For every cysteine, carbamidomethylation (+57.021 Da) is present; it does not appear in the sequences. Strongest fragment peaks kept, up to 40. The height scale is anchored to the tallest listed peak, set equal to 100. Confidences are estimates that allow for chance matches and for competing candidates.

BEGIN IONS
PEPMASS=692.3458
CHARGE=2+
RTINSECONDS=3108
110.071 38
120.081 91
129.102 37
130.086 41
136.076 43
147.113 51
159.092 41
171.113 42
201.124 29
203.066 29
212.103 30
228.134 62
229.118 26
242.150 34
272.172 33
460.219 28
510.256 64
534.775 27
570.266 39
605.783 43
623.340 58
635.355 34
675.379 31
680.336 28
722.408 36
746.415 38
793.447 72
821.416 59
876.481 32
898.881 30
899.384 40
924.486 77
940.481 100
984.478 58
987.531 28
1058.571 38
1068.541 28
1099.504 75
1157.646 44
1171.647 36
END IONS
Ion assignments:
* 147.113 = y1
* 510.256 = y4
* 623.340 = y5
* 722.408 = y6
* 793.447 = y7
* 940.481 = y8
* 1068.541 = y9
* 534.775 = y9++
* 203.066 = b2
* 129.102 = y1-H2O
* 130.086 = y1-NH3
* 876.481 = y8-CH4SO
* 460.219 = int(LQM[Oxidation]A)
* 120.081 = F immonium
ID: SDLQM[Oxidation]AVLSFEK
Posterior probability: 99%
Could also be: none
Intensity explained: 39%
Cleavages seen: 8 of 11
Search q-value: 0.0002
Observed mass: 1382.677 Da
Residues the ladder does not order: S1-D2, S9-E11

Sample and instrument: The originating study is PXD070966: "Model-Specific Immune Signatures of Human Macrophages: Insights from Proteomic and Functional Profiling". Sample: Homo sapiens. Proteolysis: trypsin. Spectra from Orbitrap Exploris 480, fragmentation method HCD.